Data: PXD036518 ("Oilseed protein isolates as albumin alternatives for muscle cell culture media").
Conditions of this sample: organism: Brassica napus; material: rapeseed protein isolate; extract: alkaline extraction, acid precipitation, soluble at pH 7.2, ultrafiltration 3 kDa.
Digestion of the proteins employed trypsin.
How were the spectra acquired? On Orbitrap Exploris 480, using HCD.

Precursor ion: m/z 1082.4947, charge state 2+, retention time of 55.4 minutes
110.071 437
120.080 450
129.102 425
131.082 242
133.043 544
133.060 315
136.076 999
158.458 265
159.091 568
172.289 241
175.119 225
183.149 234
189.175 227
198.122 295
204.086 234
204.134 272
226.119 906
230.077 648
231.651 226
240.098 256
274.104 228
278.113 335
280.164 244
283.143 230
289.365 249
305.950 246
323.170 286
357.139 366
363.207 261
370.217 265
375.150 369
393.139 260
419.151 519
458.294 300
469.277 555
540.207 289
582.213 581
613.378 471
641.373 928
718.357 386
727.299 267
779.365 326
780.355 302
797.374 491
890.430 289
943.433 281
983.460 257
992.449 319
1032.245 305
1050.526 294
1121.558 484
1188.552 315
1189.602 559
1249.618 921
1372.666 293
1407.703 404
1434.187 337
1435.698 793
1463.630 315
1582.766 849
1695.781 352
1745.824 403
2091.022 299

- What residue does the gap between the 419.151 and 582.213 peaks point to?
  The gap is 163.062, which matches tyrosine (Y), residue mass 163.063.

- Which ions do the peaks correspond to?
  133.060 y1, 419.151 y4, 582.213 y5, 274.104 b3, 375.150 b4, 797.374 b8, 1050.526 b11, 1121.558 b12, 1249.618 b13, 1435.698 b14, 718.357 b14^2, 1582.766 b15, 1745.824 b16, 357.139 b4-H2O, 779.365 b8-H2O, 131.082 a2, 1407.703 a14, 230.077 ND internal, 278.113 YN internal, 393.139 YND internal, 540.207 FYND internal, 110.071 Imm-H, 120.080 Imm-F, 136.076 Imm-Y, 159.091 Imm-W

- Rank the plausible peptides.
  {"TGDTIATHPGVAQWFYNDGN": "confident"}